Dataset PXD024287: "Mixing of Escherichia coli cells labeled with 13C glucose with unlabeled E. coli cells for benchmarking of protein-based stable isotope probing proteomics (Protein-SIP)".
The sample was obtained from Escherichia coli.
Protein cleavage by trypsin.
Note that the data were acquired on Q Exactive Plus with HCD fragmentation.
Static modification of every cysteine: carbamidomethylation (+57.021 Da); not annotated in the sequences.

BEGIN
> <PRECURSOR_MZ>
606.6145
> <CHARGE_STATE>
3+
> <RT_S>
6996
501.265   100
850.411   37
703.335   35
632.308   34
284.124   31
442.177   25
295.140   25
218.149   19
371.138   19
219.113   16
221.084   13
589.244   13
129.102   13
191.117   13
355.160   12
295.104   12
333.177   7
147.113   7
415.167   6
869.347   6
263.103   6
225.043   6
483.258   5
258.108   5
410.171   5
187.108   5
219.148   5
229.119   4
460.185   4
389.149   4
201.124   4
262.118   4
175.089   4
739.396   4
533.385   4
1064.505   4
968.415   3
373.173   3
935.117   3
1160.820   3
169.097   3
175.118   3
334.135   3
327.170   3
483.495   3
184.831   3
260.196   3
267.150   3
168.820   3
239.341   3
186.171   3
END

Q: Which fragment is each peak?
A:
  147.113 y1
  218.149 y2
  333.177 y3
  501.265 y5
  632.308 y6
  703.335 y7
  850.411 y8
  1064.505 y10
  258.108 b3
  389.149 b4
  460.185 b5
  869.347 b8
  968.415 b9
  129.102 y1-H2O
  201.124 y2-NH3
  483.258 y5-H2O
  371.138 b4-H2O
  442.177 b5-H2O
  589.244 b6-H2O
  169.097 int PA
  191.117 int AF-CO
  219.113 int AF
  263.103 int FD
  284.124 int PAD
  355.160 int PADA
  410.171 int FFD
  415.167 int MPAD

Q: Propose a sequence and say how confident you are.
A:
  EGAMAFFDVFAMPADAK - 99%

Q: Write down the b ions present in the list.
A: b3, b4, b5, b8 and b9.

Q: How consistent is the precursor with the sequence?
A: m/z calculated: 606.6128. Resulting error: +2.9 ppm.

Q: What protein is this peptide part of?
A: Putrescine-binding periplasmic protein PotF (potF, P31133), residues 271 to 287.